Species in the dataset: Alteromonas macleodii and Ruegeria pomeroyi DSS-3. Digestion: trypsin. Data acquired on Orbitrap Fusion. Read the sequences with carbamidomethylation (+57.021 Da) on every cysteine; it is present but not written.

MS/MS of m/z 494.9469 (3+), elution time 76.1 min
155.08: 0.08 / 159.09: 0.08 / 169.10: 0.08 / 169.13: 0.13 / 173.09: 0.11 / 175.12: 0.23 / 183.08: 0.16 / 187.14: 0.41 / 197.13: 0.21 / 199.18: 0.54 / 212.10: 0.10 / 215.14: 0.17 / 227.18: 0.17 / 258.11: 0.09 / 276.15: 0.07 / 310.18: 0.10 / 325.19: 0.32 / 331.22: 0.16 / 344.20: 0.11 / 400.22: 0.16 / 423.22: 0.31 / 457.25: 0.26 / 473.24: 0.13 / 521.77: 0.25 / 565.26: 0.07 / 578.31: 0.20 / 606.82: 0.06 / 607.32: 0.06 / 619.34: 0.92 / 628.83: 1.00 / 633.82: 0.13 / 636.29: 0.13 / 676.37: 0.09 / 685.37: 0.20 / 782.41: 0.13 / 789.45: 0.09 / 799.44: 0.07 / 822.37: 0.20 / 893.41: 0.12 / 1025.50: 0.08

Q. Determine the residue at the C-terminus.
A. R, arginine.

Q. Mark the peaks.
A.
175.12 → y1+
187.14 → int(LT-CO)
197.13 → int(LT-H2O)
199.18 → a2+
212.10 → int(NP)
215.14 → int(LT)
227.18 → b2+
331.22 → y2+
400.22 → y6++
457.25 → y7++
521.77 → y8++
578.31 → y9++
628.83 → y10++
676.37 → y11-H2O++
685.37 → y11++
782.41 → y6-NH3+
799.44 → y6+
1025.50 → y8-NH3+

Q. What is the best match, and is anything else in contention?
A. LLTIENPELERR (99%)

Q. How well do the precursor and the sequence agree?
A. We calculate m/z 494.9473, so the error is -0.9 ppm.

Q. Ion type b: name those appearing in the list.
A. b2.

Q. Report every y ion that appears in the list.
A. y1, y2, y6, y7, y8, y9, y10 and y11.

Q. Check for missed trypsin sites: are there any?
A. 1 missed: after R11.